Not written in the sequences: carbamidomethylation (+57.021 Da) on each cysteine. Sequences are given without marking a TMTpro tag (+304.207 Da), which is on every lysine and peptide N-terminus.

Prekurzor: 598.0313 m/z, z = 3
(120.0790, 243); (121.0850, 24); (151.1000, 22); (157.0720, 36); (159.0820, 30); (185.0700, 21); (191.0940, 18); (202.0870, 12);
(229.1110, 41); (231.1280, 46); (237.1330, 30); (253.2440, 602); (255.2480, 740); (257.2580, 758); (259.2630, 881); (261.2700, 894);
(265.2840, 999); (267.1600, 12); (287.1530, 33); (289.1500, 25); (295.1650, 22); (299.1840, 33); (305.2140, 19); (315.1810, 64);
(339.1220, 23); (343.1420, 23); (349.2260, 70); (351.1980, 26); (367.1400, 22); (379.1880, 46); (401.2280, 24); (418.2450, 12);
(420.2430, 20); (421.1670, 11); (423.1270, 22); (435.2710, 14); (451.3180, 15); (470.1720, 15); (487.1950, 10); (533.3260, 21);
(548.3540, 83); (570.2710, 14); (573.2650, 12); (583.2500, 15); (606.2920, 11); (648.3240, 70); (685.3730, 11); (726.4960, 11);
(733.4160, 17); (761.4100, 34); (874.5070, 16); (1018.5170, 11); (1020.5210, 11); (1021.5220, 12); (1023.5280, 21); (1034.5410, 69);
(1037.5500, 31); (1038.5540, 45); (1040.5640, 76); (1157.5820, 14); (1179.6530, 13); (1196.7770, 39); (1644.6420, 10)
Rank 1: DLFNDKK
Estimated confidence: fair
Observed mass: 1791.072 Da
Explained peaks: y1 (451.3180); b1 (420.2430); b2 (533.3260); F immonium (120.0790); intact tag (305.2140)
Likely co-fragmented peptide: NNDLLFR, 2+, precursor 598.34. Ions: y3 (435.2710); y4 (548.3540); b3 (648.3240); b4 (761.4100)

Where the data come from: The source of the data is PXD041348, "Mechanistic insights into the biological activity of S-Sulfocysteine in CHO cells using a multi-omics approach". The analysed material came from Cricetulus griseus. The sample: run type: fraction series; strain: CHO-K1 GS; material: cells; extract: tryptic peptides, high pH reversed-phase fraction; fraction: fraction 3. Protease used: trypsin. Measurements were performed with timsTOF Pro as the instrument.